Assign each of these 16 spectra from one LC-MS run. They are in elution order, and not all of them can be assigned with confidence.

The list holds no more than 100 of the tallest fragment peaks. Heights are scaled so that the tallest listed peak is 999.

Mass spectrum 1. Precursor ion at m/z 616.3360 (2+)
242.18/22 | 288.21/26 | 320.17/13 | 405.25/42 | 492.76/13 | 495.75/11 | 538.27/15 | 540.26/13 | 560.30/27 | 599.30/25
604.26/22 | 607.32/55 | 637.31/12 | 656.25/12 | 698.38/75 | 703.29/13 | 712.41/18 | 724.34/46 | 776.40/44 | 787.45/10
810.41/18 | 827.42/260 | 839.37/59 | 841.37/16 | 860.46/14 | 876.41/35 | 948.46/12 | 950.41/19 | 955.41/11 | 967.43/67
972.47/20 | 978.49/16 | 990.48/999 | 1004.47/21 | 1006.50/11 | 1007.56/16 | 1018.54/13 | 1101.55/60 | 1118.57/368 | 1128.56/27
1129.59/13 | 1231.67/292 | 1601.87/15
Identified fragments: y_2 288.21 | y_6 698.38 | y_7 827.42 | y_8 990.48 | y_8 2+ 495.75 | y_9 1118.57 | b_2 242.18 | b_3 405.25 | y_7-NH3 810.41 | y_8-H2O 972.47 | y_9-NH3 1101.55 | p 1231.67
First choice: LKYEN[Ammonia-loss]ELALR (70%)
Neutral mass: 1230.657 Da

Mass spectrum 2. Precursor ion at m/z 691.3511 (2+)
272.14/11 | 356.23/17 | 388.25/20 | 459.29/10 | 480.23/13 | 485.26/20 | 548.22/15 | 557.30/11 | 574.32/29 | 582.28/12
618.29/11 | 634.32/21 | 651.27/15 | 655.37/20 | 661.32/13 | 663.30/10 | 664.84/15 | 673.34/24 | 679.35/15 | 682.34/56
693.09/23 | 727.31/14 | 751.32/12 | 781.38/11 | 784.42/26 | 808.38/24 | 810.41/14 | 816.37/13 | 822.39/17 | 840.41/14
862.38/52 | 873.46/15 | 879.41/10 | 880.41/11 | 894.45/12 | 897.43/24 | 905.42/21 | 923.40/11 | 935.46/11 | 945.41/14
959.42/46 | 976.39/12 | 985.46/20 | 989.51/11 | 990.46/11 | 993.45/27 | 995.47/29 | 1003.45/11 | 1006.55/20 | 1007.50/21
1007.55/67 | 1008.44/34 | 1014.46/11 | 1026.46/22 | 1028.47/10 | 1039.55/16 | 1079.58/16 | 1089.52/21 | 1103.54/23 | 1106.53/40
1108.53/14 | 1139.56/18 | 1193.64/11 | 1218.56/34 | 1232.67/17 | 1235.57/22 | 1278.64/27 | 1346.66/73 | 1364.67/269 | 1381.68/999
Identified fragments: y_3 388.25 | y_4 459.29 | y_5 574.32 | y_6 727.31 | y_7 840.41 | y_8 897.43 | y_9 1026.46 | y_10 1139.56 | y_11 2+ 634.32 | b_3 356.23 | b_4 485.26 | b_6 655.37 | b_7 808.38 | b_8 923.40 | b_11 1235.57 | b_11 2+ 618.29 | y_5-NH3 557.30 | y_7-H2O 822.39 | y_8-H2O 879.41 | y_8-NH3 880.41 | y_9-H2O 1008.44 | b_10-H2O 1089.52 | b_11-NH3 1218.56 | p-H2O 2+ 682.34 | p 1381.68
First choice: NKLEGLEDALQK with an aluminium ion in place of three protons (+23.958 Da); the site is not settled (90%)
Neutral mass: 1380.688 Da

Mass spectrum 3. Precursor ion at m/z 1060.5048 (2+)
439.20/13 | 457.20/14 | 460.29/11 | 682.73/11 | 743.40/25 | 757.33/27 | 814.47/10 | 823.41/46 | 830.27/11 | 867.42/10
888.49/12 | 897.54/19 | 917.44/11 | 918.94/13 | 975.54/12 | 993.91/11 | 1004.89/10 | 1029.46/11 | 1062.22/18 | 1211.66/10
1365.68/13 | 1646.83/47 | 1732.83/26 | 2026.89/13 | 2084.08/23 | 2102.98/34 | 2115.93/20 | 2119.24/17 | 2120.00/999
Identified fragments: y_4 460.29 | y_9 975.54 | y_16 2+ 823.41 | y_17 1732.83 | y_18 2+ 917.44 | b_5-H2O 457.20 | p 2120.00
First choice: SQATSPGQTN[Deamidated]GDSSLEVLATR (80%); else SQATSPGQ[Deamidated]TNGDSSLEVLATR (5%)
Localization is not certain.
Neutral mass: 2118.995 Da

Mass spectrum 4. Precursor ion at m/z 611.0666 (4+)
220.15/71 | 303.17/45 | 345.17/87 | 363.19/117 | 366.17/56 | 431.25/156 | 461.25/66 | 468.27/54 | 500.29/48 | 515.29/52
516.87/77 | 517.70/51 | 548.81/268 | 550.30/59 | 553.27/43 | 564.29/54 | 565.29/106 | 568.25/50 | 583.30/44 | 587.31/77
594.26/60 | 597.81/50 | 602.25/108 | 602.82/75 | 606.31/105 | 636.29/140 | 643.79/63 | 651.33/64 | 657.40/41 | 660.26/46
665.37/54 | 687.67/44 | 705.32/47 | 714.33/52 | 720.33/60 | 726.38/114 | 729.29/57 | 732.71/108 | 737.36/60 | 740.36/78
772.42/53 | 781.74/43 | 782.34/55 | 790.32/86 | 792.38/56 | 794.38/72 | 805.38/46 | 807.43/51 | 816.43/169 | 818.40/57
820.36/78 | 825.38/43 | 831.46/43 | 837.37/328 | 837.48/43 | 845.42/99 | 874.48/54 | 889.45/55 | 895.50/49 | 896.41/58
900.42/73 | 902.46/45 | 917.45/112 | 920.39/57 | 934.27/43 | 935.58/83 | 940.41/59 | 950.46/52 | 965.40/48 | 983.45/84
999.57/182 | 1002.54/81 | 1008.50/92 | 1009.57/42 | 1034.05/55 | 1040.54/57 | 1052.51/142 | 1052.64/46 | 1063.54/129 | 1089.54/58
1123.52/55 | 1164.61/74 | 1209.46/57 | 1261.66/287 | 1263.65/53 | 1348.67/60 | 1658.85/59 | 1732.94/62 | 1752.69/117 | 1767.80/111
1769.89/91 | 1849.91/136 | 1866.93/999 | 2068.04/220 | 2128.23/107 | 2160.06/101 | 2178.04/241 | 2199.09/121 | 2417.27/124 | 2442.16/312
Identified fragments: y_5 636.29 | y_7 837.37 | y_8 950.46 | y_10 1164.61 | y_11 1261.66 | y_15 1769.89 | y_16 1866.93 | y_18 2+ 1034.05 | b_9 1052.51 | y_7-NH3 820.36 | y_16-NH3 1849.91 | y_19-NH3 2178.04 | y_19-NH3 2+ 1089.54 | b_18-NH3 2+ 1040.54
First choice: VFQSLPHENKPLTLSNYQTN[Ammonia-loss]K (55%); else VFQSLPHENKPLTLSNYQ[Ammonia-loss]TNK (15%); else VFQSLPHENKPLTLSN[Ammonia-loss]YQTNK (5%)
Localization is not certain.
Neutral mass: 2440.237 Da

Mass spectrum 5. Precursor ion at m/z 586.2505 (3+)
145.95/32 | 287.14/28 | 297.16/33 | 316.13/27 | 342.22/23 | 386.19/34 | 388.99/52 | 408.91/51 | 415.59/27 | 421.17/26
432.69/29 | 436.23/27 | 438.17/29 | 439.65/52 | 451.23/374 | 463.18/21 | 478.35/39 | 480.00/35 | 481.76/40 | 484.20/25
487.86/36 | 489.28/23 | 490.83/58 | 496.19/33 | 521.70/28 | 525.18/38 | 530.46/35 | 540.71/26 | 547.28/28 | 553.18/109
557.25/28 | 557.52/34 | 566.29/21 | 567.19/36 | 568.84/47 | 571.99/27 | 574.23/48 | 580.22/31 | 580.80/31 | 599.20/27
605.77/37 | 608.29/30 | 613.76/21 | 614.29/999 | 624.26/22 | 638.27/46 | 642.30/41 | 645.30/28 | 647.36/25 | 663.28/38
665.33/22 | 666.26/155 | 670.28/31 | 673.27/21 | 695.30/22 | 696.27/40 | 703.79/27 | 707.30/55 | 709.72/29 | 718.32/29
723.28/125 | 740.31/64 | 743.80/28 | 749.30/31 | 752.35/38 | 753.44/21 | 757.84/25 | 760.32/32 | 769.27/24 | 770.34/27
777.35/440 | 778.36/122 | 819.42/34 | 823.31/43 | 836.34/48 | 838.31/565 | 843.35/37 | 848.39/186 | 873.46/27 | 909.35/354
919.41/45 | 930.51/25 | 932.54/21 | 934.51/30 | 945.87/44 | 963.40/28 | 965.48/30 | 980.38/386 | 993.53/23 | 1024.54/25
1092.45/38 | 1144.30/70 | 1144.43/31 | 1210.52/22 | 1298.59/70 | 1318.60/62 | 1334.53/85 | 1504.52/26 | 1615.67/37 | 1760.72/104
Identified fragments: y_3 451.23 | y_4 614.29 | y_5 777.35 | y_6 848.39 | y_7 919.41 | y_15 2+ 843.35 | b_6 553.18 | b_7 666.26 | b_8 723.28 | b_9 838.31 | b_10 909.35 | b_11 980.38 | y_2-NH3 287.14 | y_5-NH3 760.32 | a_7 638.27
First choice: AAGDVDIGDAAYYFER with an aluminium ion in place of three protons (+23.958 Da) (unlocalised) (90%)
Neutral mass: 1755.730 Da

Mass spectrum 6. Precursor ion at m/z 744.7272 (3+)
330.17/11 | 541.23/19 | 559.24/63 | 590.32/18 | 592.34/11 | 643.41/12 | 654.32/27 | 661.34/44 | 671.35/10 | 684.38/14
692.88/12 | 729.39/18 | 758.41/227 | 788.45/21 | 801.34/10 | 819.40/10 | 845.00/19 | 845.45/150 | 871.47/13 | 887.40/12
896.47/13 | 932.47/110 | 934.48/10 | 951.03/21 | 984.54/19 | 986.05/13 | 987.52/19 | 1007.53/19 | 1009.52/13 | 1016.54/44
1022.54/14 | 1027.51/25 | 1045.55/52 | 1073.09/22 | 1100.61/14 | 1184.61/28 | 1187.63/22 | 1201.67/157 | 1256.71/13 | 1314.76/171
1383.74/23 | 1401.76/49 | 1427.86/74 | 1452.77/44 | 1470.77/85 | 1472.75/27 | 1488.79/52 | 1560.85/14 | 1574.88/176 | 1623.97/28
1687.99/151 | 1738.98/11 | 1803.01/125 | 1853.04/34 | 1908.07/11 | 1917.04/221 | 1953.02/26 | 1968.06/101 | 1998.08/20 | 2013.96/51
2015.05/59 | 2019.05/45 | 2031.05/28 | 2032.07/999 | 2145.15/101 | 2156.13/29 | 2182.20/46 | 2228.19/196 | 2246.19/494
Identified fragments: y_9 1187.63 | y_15 1917.04 | y_16 2032.07 | y_16 2+ 1016.54 | y_17 2145.15 | y_17 2+ 1073.09 | b_8 932.47 | b_9 1045.55 | y_16-NH3 2015.05 | y_16-H2O 2+ 1007.53 | b_13-H2O 1488.79
First choice: SLDPFKPFIIFSNRH[Oxidation]EIR (25%)
Neutral mass: 2231.160 Da

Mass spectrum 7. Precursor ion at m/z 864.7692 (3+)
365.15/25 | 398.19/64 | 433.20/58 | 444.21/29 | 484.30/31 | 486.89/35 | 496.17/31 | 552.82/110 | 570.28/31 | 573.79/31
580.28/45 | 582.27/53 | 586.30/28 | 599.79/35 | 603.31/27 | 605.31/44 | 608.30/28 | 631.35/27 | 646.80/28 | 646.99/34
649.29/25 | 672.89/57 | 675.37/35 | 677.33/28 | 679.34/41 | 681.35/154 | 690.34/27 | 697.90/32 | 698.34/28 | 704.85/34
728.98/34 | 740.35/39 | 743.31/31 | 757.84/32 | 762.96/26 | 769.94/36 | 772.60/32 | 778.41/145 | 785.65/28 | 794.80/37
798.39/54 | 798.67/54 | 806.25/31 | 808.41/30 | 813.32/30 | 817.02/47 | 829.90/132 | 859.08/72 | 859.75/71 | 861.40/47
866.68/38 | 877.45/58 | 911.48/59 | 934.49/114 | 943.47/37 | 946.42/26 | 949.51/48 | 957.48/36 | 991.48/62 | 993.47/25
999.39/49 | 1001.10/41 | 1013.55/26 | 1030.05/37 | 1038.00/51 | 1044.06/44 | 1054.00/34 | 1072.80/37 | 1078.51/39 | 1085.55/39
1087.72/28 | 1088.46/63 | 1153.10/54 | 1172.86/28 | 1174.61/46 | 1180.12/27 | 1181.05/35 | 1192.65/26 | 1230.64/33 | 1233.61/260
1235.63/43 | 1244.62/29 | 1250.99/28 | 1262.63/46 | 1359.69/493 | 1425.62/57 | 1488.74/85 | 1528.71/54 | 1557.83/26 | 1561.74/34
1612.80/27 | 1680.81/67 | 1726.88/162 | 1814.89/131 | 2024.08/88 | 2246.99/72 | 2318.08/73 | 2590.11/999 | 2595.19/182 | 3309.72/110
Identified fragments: y_4 433.20 | y_5 580.28 | y_6 679.34 | y_7 778.41 | y_9 934.49 | y_12 1262.63 | y_13 1359.69 | y_14 1488.74 | b_7 677.33 | b_9 877.45 | b_10 991.48 | b_12 1233.61 | b_16 2+ 829.90 | b_18 1814.89 | b_19 2+ 957.48 | y_12-H2O 1244.62 | b_12-H2O 2+ 608.30
First choice: SSGLKGM[Oxidation]SLNLEPDNVGVVVFGNDK (90%)
Precursor error: -1.7 ppm; Neutral mass: 2591.286 Da; Termini: one end was not made by the enzyme

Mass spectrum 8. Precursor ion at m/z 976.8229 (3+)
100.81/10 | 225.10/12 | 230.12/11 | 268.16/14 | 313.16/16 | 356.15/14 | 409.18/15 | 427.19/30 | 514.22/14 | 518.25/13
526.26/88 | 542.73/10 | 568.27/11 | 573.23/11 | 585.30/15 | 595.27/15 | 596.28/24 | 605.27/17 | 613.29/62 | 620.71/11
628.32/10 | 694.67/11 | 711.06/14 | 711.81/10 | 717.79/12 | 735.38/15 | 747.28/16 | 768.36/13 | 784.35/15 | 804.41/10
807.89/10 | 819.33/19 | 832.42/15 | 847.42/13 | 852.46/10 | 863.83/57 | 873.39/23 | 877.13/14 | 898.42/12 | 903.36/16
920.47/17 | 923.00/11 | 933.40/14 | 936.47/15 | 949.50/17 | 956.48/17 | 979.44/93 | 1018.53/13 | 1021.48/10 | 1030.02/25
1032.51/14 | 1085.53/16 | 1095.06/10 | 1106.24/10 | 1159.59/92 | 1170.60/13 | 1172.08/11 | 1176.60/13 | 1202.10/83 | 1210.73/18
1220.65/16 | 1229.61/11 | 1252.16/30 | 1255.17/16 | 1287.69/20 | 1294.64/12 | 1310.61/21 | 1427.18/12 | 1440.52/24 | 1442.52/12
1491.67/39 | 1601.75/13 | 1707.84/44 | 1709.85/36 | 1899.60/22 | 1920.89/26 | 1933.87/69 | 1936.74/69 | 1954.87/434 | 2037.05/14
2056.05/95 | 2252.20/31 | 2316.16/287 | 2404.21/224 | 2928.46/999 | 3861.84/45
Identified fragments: y_11 1210.73 | y_19 2056.05 | y_21 2316.16 | y_22 2+ 1202.10 | b_5 356.15 | b_6 427.19 | b_7 526.26 | b_8 613.29 | b_10 873.39 | b_24 2+ 1176.60 | y_17-H2O 2+ 920.47 | y_21-CH4SO 2252.20 | b_6-H2O 409.18 | b_8-H2O 595.27 | p 2928.46
First choice: GGPGSAVSPYPTFNPSSDVAALHK[Methyl]AIM[Oxidation]VK (30%)
Neutral mass: 2927.447 Da

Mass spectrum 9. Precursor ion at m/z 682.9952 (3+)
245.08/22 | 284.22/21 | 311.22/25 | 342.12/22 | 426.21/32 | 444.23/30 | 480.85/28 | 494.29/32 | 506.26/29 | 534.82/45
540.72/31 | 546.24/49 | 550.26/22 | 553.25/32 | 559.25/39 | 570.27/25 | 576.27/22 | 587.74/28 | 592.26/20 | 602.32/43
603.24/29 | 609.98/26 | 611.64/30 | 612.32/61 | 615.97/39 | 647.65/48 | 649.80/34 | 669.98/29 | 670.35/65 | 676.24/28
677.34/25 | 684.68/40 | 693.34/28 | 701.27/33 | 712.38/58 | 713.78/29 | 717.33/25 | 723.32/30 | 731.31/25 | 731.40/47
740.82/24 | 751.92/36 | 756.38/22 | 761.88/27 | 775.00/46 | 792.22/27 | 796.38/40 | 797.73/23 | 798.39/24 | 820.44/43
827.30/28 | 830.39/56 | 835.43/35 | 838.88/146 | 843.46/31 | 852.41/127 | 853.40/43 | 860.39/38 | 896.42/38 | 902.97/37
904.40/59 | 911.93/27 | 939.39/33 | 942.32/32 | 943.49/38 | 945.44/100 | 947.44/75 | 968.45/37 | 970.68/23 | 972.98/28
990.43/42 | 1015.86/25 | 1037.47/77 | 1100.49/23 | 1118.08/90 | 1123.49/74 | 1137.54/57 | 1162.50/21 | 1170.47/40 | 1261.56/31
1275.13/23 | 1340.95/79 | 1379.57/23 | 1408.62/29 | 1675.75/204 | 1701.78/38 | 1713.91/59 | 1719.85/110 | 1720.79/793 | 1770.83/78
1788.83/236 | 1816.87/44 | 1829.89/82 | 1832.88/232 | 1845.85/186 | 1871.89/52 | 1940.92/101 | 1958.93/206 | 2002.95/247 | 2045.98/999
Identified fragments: y_5 576.27 | y_6 723.32 | y_7 2+ 426.21 | y_8 990.43 | y_10 1162.50 | y_11 1261.56 | y_12 1408.62 | y_15 2+ 860.39 | y_16 1832.88 | b_16 1829.89 | y_15-H2O 1701.78 | p-NH3 3+ 677.34
First choice: ITLPVDFVTADKFDENAK, carrying an aluminium ion in place of three protons (+23.958 Da) at an undetermined site (40%)
Neutral mass: 2045.964 Da

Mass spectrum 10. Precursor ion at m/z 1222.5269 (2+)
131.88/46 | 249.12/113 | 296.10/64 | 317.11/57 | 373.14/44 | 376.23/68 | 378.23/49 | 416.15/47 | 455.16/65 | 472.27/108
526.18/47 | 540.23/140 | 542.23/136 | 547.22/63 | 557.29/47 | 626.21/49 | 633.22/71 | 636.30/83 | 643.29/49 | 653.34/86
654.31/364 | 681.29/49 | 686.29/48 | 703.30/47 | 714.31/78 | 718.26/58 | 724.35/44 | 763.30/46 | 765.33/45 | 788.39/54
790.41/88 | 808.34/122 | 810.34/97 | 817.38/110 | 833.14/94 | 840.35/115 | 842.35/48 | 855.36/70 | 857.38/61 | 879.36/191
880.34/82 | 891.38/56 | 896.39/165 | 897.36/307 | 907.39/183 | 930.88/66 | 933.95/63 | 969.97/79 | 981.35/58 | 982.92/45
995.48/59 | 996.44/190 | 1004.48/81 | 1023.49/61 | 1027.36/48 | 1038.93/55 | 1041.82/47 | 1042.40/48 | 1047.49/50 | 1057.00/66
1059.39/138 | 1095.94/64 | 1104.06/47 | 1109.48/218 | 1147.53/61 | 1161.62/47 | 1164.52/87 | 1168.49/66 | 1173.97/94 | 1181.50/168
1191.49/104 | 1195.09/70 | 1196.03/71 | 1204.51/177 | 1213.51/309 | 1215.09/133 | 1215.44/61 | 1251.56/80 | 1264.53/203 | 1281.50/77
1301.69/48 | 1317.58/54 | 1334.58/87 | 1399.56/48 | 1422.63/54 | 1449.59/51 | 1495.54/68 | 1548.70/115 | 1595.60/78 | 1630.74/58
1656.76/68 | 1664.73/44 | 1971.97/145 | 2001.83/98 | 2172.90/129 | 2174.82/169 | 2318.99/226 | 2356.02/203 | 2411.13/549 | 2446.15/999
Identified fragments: y_8 896.39 | y_10 1109.48 | y_12 1251.56 | b_3 376.23 | b_5 654.31 | b_6 817.38 | b_10 1264.53 | b_12 1449.59 | b_13 1548.70 | y_8-NH3 879.36 | b_5-H2O 636.30 | b_17-H2O 2001.83 | p-H2O 2+ 1213.51
First choice: VYIN[Deamidated]YYDM[Oxidation]NAANVGWNNSTFA (60%); else VYINYYDM[Oxidation]NAANVGWNN[Deamidated]STFA (15%)
Localization is not certain.
Neutral mass: 2443.039 Da

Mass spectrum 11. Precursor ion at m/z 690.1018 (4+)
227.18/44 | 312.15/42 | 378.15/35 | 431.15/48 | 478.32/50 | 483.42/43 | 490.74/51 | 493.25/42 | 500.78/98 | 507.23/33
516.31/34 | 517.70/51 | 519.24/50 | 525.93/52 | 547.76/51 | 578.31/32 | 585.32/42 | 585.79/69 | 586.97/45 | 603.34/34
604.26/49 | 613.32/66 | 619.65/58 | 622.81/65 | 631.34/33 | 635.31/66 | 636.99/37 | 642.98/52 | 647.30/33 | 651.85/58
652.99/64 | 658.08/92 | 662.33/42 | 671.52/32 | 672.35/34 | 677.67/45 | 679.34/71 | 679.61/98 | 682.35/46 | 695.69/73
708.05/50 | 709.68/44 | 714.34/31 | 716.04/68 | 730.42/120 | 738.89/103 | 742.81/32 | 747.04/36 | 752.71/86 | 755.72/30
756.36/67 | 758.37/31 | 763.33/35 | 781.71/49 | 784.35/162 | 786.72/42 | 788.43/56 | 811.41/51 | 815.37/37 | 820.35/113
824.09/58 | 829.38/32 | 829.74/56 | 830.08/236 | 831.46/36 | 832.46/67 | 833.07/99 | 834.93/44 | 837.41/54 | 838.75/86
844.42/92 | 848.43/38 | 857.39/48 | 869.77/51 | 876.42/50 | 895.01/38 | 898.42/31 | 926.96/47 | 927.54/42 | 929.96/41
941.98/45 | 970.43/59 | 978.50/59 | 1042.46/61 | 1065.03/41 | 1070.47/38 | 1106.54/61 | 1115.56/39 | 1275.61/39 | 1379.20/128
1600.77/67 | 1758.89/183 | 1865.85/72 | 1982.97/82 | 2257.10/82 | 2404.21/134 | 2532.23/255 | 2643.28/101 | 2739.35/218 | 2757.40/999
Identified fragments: y_4 516.31 | y_5 631.34 | y_6 730.42 | y_7 831.46 | y_13 2+ 738.89 | y_14 2+ 788.43 | y_22 3+ 844.42 | b_2 227.18 | b_6 784.35 | b_8 970.43 | b_15 1758.89 | b_15 3+ 586.97 | b_17 3+ 642.98 | b_19 3+ 709.68 | b_22 3+ 824.09 | a_6 756.36 | p 2+ 1379.20
First choice: LLEQEFADVIVKPHDPATVDEVLR + an aluminium ion in place of three protons (+23.958 Da) (site open) (40%)
Neutral mass: 2756.378 Da

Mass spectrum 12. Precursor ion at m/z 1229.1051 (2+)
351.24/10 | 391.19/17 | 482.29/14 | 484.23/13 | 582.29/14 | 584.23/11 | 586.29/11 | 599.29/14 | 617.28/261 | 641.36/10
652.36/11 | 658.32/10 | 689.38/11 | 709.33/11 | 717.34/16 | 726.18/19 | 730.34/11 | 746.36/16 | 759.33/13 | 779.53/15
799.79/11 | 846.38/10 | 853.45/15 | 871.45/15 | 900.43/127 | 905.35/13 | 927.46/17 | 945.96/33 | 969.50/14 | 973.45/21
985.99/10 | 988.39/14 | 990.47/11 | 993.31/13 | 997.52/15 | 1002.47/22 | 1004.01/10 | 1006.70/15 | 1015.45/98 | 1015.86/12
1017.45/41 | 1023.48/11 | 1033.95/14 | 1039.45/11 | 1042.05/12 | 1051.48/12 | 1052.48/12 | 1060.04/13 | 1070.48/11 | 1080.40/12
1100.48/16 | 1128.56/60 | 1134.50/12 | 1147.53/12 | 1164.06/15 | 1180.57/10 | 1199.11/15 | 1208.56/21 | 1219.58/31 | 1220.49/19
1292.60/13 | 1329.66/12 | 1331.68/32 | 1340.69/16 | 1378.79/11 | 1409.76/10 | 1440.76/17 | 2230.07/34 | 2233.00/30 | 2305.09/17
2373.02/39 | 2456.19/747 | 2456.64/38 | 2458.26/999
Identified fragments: y_3 391.19 | y_5 617.28 | y_8 900.43 | y_9 1015.45 | y_10 1128.56 | y_12 1340.69 | y_20 2230.07 | b_8 905.35 | b_12 1329.66 | y_21-NH3 2+ 1164.06 | b_10-NH3 1100.48
First choice: LNNN[Deamidated]GFEDIVIVIDPSVPEDEK (65%); else LNN[Deamidated]NGFEDIVIVIDPSVPEDEK (10%)
Localization is not certain.
Neutral mass: 2456.196 Da

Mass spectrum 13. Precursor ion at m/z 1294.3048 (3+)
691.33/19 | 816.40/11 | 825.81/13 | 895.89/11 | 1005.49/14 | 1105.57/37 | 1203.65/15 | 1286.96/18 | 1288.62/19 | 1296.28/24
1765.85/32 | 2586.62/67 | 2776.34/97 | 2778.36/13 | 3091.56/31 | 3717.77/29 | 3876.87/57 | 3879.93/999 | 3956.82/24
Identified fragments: y_16 1765.85 | y_25 2776.34 | b_8 691.33 | b_11 1005.49 | p 3879.93
First choice: TASGGAFVVSQVPSLPLPDQYPPSQITDLDATVHEDK with an M+1 precursor (55%)
Neutral mass: 3879.893 Da (M+1 peak)

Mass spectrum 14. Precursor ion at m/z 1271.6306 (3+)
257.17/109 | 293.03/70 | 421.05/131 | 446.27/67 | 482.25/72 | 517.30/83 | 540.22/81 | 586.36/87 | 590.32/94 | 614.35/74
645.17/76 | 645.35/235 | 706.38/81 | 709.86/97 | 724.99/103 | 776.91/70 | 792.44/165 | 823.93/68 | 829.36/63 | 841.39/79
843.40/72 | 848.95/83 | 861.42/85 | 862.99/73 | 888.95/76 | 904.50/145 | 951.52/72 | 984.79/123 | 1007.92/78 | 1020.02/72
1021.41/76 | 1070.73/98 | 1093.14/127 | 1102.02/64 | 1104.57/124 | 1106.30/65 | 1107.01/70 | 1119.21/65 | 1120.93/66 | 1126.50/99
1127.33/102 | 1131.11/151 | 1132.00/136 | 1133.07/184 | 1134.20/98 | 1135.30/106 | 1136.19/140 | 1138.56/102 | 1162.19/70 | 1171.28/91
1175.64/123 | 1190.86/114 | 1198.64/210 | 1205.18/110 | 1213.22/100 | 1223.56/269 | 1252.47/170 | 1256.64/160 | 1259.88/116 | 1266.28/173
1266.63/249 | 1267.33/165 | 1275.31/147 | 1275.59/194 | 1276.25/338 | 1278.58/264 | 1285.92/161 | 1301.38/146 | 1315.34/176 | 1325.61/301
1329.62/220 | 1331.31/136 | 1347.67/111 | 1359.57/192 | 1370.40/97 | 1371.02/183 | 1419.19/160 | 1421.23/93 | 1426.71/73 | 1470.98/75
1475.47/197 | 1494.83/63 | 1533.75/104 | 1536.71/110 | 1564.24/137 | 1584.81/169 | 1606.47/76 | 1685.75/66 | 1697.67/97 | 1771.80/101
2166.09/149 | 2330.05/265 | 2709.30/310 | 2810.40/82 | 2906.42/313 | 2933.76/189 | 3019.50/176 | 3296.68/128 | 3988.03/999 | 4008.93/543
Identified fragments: y_4 446.27 | y_5 517.30 | y_6 645.35 | y_7 792.44 | y_11 1175.64 | y_13 2+ 709.86 | y_15 2+ 823.93 | y_25 2+ 1329.62 | y_29 2+ 1564.24 | b_14 2+ 776.91 | b_20 2166.09 | b_21 2+ 1133.07
First choice: M[Oxidation]LVVLLQANRDPDAGIDEAQVEQDAQALFQAGELK with an M+1 precursor (60%); else M[Oxidation]LVVLLQANRDPDAGIDEAQVEQ[Deamidated]DAQALFQAGELK (5%); else M[Oxidation]LVVLLQAN[Deamidated]RDPDAGIDEAQVEQDAQALFQAGELK (5%)
Neutral mass: 3811.870 Da (M+1 peak)

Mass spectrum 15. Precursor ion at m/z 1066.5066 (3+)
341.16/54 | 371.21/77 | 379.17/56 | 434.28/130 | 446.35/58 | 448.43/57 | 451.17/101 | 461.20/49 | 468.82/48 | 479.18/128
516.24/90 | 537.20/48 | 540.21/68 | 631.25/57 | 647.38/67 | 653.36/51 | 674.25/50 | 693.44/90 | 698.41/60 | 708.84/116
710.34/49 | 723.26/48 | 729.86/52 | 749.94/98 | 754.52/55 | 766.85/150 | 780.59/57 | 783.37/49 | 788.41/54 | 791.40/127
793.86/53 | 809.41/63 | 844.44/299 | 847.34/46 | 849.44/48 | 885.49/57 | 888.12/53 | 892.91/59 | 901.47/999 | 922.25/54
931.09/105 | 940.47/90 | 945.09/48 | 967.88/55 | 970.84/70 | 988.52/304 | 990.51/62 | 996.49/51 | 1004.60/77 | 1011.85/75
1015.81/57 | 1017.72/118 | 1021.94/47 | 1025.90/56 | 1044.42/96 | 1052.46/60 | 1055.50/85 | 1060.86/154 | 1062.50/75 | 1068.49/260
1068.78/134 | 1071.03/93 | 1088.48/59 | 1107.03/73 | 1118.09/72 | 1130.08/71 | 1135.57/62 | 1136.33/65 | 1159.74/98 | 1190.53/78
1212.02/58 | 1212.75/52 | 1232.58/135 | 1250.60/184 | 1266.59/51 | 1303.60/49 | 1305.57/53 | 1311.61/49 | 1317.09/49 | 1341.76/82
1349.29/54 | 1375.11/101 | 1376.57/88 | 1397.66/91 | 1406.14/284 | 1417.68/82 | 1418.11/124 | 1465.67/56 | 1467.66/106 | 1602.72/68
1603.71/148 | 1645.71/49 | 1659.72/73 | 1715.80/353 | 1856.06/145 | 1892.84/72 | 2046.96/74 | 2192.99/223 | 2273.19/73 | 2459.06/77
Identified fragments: -
First choice: no confident match
Neutral mass: 3196.498 Da

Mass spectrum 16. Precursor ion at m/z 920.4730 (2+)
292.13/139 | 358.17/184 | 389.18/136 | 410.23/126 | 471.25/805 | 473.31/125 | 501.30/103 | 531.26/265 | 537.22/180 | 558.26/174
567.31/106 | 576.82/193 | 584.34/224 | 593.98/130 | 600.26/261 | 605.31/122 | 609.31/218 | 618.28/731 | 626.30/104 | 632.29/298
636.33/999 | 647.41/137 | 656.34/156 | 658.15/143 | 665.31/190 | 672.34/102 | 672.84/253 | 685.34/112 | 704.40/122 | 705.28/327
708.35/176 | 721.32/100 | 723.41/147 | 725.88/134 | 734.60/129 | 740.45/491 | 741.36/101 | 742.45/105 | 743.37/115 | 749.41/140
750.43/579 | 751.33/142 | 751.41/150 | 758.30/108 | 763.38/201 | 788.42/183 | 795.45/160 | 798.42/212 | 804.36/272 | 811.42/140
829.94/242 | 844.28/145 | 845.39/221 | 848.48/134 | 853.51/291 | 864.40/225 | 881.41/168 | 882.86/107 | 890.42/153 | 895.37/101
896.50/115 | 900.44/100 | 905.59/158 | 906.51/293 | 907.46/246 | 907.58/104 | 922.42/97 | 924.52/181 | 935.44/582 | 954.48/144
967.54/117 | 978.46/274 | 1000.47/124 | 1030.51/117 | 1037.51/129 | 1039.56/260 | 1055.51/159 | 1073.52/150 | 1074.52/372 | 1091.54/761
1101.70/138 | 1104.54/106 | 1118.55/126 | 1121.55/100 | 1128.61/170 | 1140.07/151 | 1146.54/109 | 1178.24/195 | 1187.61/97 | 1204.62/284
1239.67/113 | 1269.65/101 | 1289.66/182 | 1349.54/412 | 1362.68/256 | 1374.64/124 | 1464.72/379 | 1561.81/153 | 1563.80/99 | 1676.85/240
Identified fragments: y_6 636.33 | y_7 749.41 | y_8 848.48 | b_3 292.13 | b_6 537.22 | b_8 751.33 | b_10 935.44 | b_12 1091.54 | b_13 1204.62 | b_15 1362.68 | b_17 1561.81 | y_12-NH3 1187.61 | b_7-H2O 618.28 | b_9-H2O 804.36 | b_12-H2O 1073.52 | TGAQ internal 358.17
First choice: GFSSGTVDALGVLTGAQLF (99%)
Precursor error: -5.4 ppm; Neutral mass: 1838.931 Da; Termini: one end was not made by the enzyme

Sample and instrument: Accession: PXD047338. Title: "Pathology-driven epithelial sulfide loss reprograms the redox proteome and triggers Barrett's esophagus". Sample origin: Homo sapiens. Sample conditions: material: esophageal biopsy. For digestion, trypsin was used. Instrument for these spectra: timsTOF Pro 2.